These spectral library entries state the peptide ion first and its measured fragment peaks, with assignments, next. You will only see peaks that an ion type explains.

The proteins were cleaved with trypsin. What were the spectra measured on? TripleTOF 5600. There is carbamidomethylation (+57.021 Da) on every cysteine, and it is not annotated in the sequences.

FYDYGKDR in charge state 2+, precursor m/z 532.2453
136.0751	38	imm. Y
283.1451	354	a2
311.1390	77	b2
458.7115	58	y7²⁺
475.2624	117	y4
736.3306	58	y6-NH3
753.3522	999	y6
Certainty: confident

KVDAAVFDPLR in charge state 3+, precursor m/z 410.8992
120.0803	173	imm. F
175.1187	23	y1
193.1313	54	y3²⁺
235.1071	33	int. FD-CO
258.1078	15	int. DAA
263.1019	176	int. FD
271.1794	23	y2-NH3
288.2024	40	y2
343.1954	26	b3
357.1774	58	int. VDAA
362.1709	27	int. VFD
366.2064	50	b7²⁺
368.2321	29	y3-NH3
385.2554	851	y3
396.2247	11	b4-H2O
414.2362	76	b4
457.2777	59	a5
483.2580	11	y4-NH3
485.2713	689	b5
486.2721	69	b5 13C
500.2823	553	y4
556.3467	85	a6
584.3414	999	b6
647.3505	892	y5
731.4109	78	b7
746.4194	45	y6
846.4372	116	b8
1230.6871	247	prec
Certainty: confident